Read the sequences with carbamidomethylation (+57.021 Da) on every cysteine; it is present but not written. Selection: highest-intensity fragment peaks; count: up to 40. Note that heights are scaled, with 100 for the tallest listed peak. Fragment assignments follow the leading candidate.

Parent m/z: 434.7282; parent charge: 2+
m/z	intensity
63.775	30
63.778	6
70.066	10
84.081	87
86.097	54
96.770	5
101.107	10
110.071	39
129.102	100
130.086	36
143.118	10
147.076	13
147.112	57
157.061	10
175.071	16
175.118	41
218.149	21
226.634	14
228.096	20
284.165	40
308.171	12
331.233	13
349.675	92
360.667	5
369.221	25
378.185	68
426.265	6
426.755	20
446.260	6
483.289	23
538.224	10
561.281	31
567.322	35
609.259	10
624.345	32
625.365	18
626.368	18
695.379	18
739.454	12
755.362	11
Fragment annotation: y1+ +K = 147.112, y2+ +A = 218.149, y3+ +L = 331.233, y4+ +D = 446.260, y5+ +N(deam) = 561.281, y6++ +H = 349.675, y7+ +G = 755.362, y7++ = 378.185, b3+ +LGH = 308.171, b5+ +N(deam)D = 538.224, y1-H2O+ = 129.102, y1-NH3+ = 130.086, a2+ = 143.118, immonium K-NH3 = 84.081, immonium L/I = 86.097, immonium K = 101.107, immonium H = 110.071
Ranking: {"LGHN(deam)DLAK": "99%"}
Modified residues: deamidation on N4
Elemental formula: C37H61N11O13
Precursor error: -3.7 ppm
Intensity explained: 61%
Observed mass: 867.442 Da
Stretches of unproven order: none

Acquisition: Sample details: organism: Synechococcus; treatment: cyanophage infection. Cleaved with trypsin. Acquired on Q Exactive with HCD.